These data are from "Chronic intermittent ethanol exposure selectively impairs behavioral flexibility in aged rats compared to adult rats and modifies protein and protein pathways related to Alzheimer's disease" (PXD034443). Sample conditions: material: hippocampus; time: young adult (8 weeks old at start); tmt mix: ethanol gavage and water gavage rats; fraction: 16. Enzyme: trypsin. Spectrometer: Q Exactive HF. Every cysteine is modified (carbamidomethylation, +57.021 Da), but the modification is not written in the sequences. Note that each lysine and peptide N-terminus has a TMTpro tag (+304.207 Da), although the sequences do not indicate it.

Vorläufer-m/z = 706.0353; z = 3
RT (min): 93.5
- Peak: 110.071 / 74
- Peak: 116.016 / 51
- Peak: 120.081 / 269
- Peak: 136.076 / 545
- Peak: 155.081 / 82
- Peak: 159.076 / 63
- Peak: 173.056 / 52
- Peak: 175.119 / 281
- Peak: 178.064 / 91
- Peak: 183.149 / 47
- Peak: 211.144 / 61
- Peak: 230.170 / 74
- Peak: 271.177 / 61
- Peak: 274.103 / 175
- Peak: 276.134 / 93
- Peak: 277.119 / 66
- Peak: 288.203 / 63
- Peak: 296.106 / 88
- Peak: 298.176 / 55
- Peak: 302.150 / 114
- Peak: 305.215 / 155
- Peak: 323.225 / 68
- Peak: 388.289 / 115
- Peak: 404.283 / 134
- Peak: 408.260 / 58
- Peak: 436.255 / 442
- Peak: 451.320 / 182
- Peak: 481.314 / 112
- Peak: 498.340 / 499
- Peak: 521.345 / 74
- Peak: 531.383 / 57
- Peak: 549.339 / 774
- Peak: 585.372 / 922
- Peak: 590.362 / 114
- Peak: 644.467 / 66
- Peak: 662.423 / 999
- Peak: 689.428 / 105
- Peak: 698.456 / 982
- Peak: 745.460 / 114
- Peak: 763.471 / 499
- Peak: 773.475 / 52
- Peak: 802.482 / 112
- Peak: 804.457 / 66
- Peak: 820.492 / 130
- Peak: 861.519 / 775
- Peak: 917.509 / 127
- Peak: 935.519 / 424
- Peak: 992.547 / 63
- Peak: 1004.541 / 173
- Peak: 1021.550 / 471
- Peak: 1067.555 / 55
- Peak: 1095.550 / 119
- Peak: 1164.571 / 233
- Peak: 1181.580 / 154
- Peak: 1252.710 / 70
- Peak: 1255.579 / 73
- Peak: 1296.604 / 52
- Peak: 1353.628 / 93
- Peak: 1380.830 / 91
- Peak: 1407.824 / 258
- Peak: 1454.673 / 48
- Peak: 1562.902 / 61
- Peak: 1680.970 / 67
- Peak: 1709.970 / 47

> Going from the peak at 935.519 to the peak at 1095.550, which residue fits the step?
Here the gap is 160.031, a match for cysteine (C) with carbamidomethylation with its residue mass of 160.031.

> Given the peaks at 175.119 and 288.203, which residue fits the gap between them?
The gap comes to 113.084. The residue that fits is leucine or isoleucine (L/I), residue mass 113.084.

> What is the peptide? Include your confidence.
  MILTGDCCYLSPLLR 0.99

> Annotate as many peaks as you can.
mz,ion
136.076,imm. Y
159.076,int. TG
173.056,int. GD
175.119,y_1
183.149,int. PL-CO
211.144,int. PL
271.177,y_2-NH3
274.103,int. TGD
288.203,y_2
298.176,int. LSP
305.215,whole tag
408.260,a_1
436.255,b_1
481.314,y_4-NH3
498.340,y_4
521.345,a_2
549.339,b_2
585.372,y_5
662.423,b_3
698.456,y_6
745.460,b_4-H2O
763.471,b_4
802.482,b_5-H2O
820.492,b_5
861.519,y_7
917.509,b_6-H2O
935.519,b_6
1021.550,y_8
1067.555,a_7
1095.550,b_7
1181.580,y_9
1255.579,b_8
1296.604,y_10
1353.628,y_11
1454.673,y_12

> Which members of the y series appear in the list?
y1, y2, y4, y5, y6, y7, y8, y9, y10, y11 and y12.

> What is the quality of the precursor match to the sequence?
Calculated m/z 706.0357 implies an error of -0.5 ppm.

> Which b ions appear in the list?
b1, b2, b3, b4, b5, b6, b7 and b8.

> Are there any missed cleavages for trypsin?
It has none.